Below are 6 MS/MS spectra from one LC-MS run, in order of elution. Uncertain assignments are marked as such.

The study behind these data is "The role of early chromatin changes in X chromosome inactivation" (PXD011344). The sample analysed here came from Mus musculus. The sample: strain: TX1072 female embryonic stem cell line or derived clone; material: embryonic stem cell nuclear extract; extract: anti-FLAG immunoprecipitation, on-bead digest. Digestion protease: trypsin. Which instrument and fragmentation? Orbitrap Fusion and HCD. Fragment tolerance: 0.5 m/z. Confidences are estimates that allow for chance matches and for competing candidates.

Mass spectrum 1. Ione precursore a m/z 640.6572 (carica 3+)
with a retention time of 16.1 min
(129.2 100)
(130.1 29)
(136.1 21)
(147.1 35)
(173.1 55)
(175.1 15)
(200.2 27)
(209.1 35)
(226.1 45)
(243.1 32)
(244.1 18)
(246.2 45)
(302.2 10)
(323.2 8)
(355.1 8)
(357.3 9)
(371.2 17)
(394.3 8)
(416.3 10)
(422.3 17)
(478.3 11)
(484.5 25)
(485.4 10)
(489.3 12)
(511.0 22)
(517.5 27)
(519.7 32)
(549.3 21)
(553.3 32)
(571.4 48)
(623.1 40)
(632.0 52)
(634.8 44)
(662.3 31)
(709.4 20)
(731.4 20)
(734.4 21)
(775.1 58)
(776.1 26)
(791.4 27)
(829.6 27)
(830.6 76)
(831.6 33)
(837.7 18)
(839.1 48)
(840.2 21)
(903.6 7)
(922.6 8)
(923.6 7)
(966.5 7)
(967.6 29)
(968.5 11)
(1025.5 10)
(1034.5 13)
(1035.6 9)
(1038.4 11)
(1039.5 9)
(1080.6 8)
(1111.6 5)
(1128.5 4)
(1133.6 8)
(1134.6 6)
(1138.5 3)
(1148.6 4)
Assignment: NKQGLETDNKELACEVK via the M+1 peak
ID confidence: 0.98
Could also be: nothing close
Calculated mass: 1917.9466 Da; Share of listed intensity explained: 36%; Residues the ladder does not order: N1-K2, G4-T7, N9-K10, C14-E15
Peak annotations:
129.2 → y1-H2O
147.1 → y1
226.1 → b2-NH3
243.1 → b2
246.2 → y2
357.3 → y3-H2O
371.2 → b3
478.3 → y4
517.5 → y9^2+
549.3 → y5
662.3 → y6
775.1 → y14^2+
791.4 → y7
837.7 → b15^2+
839.1 → y15^2+
1111.6 → b10-NH3
1128.5 → b10
1148.6 → y10

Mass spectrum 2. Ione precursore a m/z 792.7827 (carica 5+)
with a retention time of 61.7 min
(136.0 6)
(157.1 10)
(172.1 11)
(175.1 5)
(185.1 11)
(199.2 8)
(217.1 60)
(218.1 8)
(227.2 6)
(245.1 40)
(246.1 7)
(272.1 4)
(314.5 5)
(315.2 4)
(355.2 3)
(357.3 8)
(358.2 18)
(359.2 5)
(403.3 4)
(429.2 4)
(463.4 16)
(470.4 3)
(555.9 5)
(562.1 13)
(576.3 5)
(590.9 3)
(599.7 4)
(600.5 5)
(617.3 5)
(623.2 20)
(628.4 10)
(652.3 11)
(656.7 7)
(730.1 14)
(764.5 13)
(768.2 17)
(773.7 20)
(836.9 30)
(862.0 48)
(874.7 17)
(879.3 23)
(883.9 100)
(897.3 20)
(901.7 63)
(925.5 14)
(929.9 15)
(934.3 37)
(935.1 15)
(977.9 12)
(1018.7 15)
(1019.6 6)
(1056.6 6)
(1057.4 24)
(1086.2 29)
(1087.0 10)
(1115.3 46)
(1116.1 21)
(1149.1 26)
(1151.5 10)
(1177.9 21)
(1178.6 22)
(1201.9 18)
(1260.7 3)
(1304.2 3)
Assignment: MLLASTSSDDFDRASYSGTSPSHSFISGEPDRVLVAR via the M+1 peak
ID confidence: 0.99
Could also be: nothing close
Calculated mass: 3957.8803 Da; Share of listed intensity explained: 37%; Residues the ladder does not order: M1-L2, S5-T6, S7-D9, D10-R13, A14-S17, G18-T19, P21-H23, I26-E29, P30-D31, R32-A36
Peak annotations:
136.0 → Y immonium
157.1 → y1-H2O
175.1 → y1
217.1 → a2
227.2 → b2-H2O
245.1 → b2
357.3 → y6^2+
358.2 → b3
359.2 → b3 M+1
429.2 → b4
463.4 → y8^2+
617.3 → b6
652.3 → y18^3+
656.7 → y12^2+
730.1 → y13^2+
773.7 → y14^2+
925.5 → y8
934.3 → y17^2+
977.9 → y18^2+
1018.7 → y28^3+
1056.6 → y20^2+
1115.3 → y31^3+
1177.9 → y33^3+
1260.7 → y24^2+

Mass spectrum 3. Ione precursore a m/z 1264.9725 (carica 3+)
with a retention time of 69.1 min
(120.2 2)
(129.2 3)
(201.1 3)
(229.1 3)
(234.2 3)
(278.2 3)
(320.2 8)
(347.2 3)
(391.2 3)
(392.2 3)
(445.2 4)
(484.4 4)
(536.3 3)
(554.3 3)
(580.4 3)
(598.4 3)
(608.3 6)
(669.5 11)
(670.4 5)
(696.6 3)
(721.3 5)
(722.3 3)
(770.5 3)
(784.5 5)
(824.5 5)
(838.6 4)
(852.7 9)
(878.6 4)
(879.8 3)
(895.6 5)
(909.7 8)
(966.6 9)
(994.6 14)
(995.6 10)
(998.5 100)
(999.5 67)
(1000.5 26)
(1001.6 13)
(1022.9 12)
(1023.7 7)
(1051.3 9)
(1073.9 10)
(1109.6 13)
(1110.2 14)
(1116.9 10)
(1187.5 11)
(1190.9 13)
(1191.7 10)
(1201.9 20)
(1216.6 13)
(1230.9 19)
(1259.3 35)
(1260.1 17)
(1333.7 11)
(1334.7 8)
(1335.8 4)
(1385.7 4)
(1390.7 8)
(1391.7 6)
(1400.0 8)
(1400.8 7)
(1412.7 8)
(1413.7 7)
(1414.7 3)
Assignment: GDFFPPERPQ[Deamidated]QLPHGLGGIGMGLGPGGQPIDANHLSK
ID confidence: 0.45
Could also be: GDFFPPERPQQ[Deamidated]LPHGLGGIGMGLGPGGQPIDANHLSK (0.40)
Same sequence; the site is what is uncertain.
Peak annotations, assuming the first:
120.2 → F immonium
129.2 → y1-H2O
234.2 → y2
320.2 → b3
347.2 → y3
484.4 → y4
536.3 → a5
580.4 → y5-H2O
598.4 → y5
669.5 → y6
670.4 → y6 M+1
784.5 → y7
824.5 → b14^2+
909.7 → b16^2+
966.6 → b18^2+
994.6 → y9
995.6 → y9 M+1
1022.9 → b19^2+
1073.9 → y23^2+
1109.6 → y33^3+
1116.9 → b21^2+
1187.5 → b35^3+
1190.9 → y25^2+
1201.9 → b23^2+ or y35-H2O^3+
1216.6 → b36^3+
1230.9 → b24^2+
1259.3 → parent-H2O^3+
1333.7 → y13
1334.7 → y13 M+1
1385.7 → a12
1390.7 → y14
1391.7 → y14 M+1

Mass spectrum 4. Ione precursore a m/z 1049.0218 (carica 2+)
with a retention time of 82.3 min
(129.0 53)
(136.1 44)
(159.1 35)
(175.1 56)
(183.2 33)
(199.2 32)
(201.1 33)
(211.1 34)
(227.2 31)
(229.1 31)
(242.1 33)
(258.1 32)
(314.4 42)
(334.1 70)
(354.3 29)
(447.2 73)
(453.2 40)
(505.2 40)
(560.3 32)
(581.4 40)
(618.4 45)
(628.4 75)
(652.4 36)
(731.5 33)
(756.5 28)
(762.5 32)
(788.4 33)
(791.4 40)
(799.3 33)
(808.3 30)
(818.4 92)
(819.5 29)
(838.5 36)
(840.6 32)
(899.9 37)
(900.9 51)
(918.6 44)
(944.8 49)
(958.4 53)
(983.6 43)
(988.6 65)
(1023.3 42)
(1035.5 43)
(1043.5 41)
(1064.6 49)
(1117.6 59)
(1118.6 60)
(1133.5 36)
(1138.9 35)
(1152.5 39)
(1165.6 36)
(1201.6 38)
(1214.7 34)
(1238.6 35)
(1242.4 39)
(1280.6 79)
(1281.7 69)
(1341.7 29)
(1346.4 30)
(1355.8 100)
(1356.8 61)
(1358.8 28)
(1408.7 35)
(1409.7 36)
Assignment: TECLIQQYEAVSLLNSER via the M+1 peak
ID confidence: 0.99
Could also be: nothing close
Calculated mass: 2095.0256 Da; Share of listed intensity explained: 31%; Residues the ladder does not order: T1-C3, A10-V11, N15-E17
Peak annotations:
136.1 → Y immonium
175.1 → y1
334.1 → b3
447.2 → b4
505.2 → y4
560.3 → b5
618.4 → y5
731.5 → y6
818.4 → y7
819.5 → y7 M+1
988.6 → y9
1117.6 → y10
1280.6 → y11
1281.7 → y11 M+1
1408.7 → y12
1409.7 → y12 M+1

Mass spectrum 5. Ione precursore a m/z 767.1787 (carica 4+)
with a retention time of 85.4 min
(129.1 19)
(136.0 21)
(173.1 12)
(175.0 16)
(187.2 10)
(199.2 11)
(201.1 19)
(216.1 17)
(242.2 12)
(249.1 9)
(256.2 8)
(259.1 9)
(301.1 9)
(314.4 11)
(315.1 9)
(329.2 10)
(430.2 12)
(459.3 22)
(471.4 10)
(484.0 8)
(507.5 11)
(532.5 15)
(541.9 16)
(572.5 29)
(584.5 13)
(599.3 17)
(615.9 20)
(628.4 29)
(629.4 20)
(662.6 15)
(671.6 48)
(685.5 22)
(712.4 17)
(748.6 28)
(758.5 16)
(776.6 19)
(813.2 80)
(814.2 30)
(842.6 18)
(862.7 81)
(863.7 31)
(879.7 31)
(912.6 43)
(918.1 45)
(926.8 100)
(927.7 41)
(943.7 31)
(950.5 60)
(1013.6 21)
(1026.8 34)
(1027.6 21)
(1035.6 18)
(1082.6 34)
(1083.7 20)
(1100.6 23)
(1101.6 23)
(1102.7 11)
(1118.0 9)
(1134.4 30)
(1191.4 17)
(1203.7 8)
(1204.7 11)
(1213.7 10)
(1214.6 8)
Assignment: RLLSELDDASLQVENVREQAIILVNAR via the M+1 peak
ID confidence: 0.95
Could also be: nothing close
Calculated mass: 3063.6677 Da; Share of listed intensity explained: 49%; Residues the ladder does not order: R1-E5, D7-A9, V16-A20, V24-A26
Peak annotations:
129.1 → a1
175.0 → y1
242.2 → a2
459.3 → y4
507.5 → b9^2+
572.5 → y5
599.3 → b5
671.6 → b12^2+
685.5 → y6
712.4 → b6
748.6 → y13^2+
776.6 → b14-H2O^2+
813.2 → y14^2+
842.6 → b15^2+
862.7 → y15^2+
926.8 → y16^2+
1013.6 → b9
1026.8 → y18^2+
1082.6 → b10-H2O
1083.7 → b10-H2O M+1
1100.6 → b10
1134.4 → b20^2+
1213.7 → b11
1214.6 → b11 M+1

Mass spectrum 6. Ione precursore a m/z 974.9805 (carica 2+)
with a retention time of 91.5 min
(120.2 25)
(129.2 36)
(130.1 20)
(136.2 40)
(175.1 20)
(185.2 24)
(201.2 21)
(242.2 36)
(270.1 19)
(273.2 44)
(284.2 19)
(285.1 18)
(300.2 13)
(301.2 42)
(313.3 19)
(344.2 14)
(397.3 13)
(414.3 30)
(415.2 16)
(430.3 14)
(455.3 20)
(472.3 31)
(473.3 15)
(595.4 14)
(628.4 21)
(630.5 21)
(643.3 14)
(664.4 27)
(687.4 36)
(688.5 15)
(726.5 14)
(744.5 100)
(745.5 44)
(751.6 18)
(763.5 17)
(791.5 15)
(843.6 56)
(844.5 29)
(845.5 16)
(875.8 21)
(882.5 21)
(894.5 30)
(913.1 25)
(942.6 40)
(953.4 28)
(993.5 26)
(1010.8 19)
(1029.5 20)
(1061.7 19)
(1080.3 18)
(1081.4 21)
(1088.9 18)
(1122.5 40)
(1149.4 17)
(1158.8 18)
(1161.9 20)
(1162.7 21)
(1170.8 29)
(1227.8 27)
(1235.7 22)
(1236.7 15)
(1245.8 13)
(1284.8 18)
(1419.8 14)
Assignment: LGAAFTDDGFAMGVAYTLK via the M+1 peak
ID confidence: 0.85
Could also be: nothing close
Calculated mass: 1946.9448 Da; Share of listed intensity explained: 18%; Residues the ladder does not order: L1-A3, F5-D8, G9-F10, G13-V14, A15-K19
Peak annotations:
120.2 → F immonium
129.2 → y1-H2O
136.2 → Y immonium
242.2 → b3
313.3 → b4
344.2 → y3-NH3
595.4 → y5
751.6 → y7
763.5 → a8
791.5 → b8
882.5 → y8
953.4 → y9